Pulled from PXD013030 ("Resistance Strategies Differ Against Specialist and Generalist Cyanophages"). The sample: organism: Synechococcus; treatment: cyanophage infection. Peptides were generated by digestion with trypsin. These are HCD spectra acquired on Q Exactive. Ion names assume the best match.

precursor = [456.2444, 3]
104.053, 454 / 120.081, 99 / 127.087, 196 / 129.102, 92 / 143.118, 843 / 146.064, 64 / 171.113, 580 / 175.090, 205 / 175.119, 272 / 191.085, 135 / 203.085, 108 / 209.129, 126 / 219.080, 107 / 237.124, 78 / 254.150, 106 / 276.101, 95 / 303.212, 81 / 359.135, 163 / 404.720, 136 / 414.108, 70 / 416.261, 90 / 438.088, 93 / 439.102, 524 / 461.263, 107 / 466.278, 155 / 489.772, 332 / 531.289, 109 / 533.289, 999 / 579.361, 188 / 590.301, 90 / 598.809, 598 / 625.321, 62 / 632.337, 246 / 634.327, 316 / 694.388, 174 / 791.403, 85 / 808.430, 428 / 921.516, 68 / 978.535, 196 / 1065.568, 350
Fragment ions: 175.119 = y1 +R | 303.212 = y2 +K | 466.278 = y3 +Y | 579.361 = y4 +L | 694.388 = y5 +D | 808.430 = y6 +N | 404.720 = y6(2+) | 921.516 = y7 +L | 461.263 = y7(2+) | 978.535 = y8 +G | 489.772 = y8(2+) | 1065.568 = y9 +S | 533.289 = y9(2+) | 598.809 = y10(2+) +M | 634.327 = y11(2+) +A | 171.113 = b2 +VA | 791.403 = y6-NH3 | 590.301 = y10-NH3(2+) | 625.321 = y11-H2O(2+) | 143.118 = a2 | 175.090 = internal AM-CO | 191.085 = internal MS-CO | 203.085 = internal AM | 219.080 = internal MS | 276.101 = internal MSG | 104.053 = imm M
Top hit: VAMSGLNDLYKR - 99%
PTMs: none | Molecular formula: C59H99N17O18S | Monoisotopic mass: 1365.7075 Da | Precursor error: +2.8 ppm | Cleavages seen: 11 of 11 | Observed mass: 1365.711 Da